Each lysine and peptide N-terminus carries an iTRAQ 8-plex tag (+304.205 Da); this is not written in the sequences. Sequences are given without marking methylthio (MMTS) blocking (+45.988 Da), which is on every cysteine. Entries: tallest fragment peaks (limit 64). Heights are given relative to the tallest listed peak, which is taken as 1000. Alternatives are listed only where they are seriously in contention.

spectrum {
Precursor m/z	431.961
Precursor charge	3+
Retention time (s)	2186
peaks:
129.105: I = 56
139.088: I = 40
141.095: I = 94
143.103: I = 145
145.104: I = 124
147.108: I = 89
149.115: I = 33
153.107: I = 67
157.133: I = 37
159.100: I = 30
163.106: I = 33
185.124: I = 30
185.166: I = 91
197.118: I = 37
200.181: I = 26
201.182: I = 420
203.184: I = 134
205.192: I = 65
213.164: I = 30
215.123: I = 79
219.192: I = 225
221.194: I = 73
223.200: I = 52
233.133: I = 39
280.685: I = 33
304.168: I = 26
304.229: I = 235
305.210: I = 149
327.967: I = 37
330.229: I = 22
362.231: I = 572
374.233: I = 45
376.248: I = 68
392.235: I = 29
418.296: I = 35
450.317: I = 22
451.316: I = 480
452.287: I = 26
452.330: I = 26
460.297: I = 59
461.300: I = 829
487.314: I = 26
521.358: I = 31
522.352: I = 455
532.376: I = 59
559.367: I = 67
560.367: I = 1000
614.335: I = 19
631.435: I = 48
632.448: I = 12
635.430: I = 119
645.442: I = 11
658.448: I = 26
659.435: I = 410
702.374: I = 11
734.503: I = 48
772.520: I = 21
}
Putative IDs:
- GVVVLAK: 0.99
PTMs: only the fixed ones
Calculated monoisotopic mass: 1292.8641 Da
Share of listed intensity explained: 58%
Bonds covered: 6 of 6
Order not shown by the fragments: none
Ions assigned: 305.21 is whole tag, 362.23 is b1, 451.32 is y1, 461.30 is b2, 522.35 is y2, 532.38 is a3, 560.37 is b3, 635.43 is y3, 659.44 is b4, 734.50 is y4, 772.52 is b5

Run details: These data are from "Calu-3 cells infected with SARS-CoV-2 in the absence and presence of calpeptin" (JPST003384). The sample was sourced from Homo sapiens. Conditions of this sample: strain: Calu-3; material: cells. Proteolysis was carried out with trypsin. These spectra were measured on TripleTOF 5600.